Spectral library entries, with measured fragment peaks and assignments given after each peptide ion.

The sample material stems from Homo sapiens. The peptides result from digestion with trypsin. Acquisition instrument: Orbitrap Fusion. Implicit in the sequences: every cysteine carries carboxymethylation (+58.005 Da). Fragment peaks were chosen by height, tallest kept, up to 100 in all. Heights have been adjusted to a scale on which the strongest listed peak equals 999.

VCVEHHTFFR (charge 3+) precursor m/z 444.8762
[110.0715,585] imm. H,
[120.0810,64] imm. F,
[125.1076,25],
[129.1024,47],
[130.0863,21],
[134.0273,175],
[147.1131,38],
[155.1182,55],
[156.0771,26],
[158.0929,35] y1-NH3,
[167.0558,55],
[173.1289,203],
[173.4945,39],
[175.1195,236] y1,
[183.1133,37],
[188.0747,150],
[190.0986,21],
[201.1241,176] int. VE-CO,
[215.0858,40],
[221.1041,87] int. HT-H2O,
[221.1293,22],
[229.1195,29] int. VE,
[230.0780,24],
[233.0963,968] a2,
[235.0932,36],
[239.1150,90] int. HT,
[247.1316,32] int. HH-CO,
[249.0993,109] int. EH-H2O,
[258.0996,45],
[260.1983,34],
[261.0917,255] b2,
[267.1102,180] int. EH,
[270.1465,26],
[275.1265,129] int. HH,
[305.1628,67] y2-NH3,
[322.1897,103] y2,
[342.9994,22],
[343.1646,38],
[345.1821,150] y5-H2O 2+,
[348.1693,30] int. VEH-H2O,
[354.1873,205] y5 2+,
[357.2164,24],
[359.0309,506],
[366.1795,103] int. VEH,
[374.2427,83],
[386.1624,35] int. EHH-H2O,
[394.1749,27],
[397.2234,20],
[404.1720,30] int. EHH,
[405.1983,33],
[413.7119,164] y6-H2O 2+,
[422.7177,425] y6 2+,
[429.0919,32],
[430.1962,34],
[469.2562,200] y3,
[469.7257,69],
[472.2445,26],
[475.2450,34],
[478.2346,173] y7-H2O 2+,
[481.1954,22],
[482.1819,28],
[487.2379,98] y7 2+,
[489.2707,138],
[498.2597,27],
[499.2020,89],
[509.1877,22],
[526.2745,35],
[527.1971,105] int. CVEH,
[527.7689,51] y8-H2O 2+,
[536.7747,164] y8 2+,
[543.2810,41],
[552.2991,51] y4-H2O,
[553.2888,25],
[570.3085,712] y4,
[580.2899,29],
[599.2736,28],
[599.7728,32],
[602.3548,90],
[608.2779,168] y9-H2O 2+,
[617.2826,377] y9 2+,
[630.3167,40],
[636.2616,57],
[663.3419,28],
[664.2557,38],
[671.3719,22],
[672.3411,41],
[689.3801,501],
[690.3666,173],
[691.3522,47],
[707.3688,999] y5,
[740.3978,38],
[747.2924,20],
[758.4101,49],
[776.4211,470],
[786.4081,34],
[826.4210,26] y6-H2O,
[827.4124,27],
[844.4290,295] y6,
[955.4598,35] y7-H2O,
[973.4721,200] y7
Confidence in the match: 0.99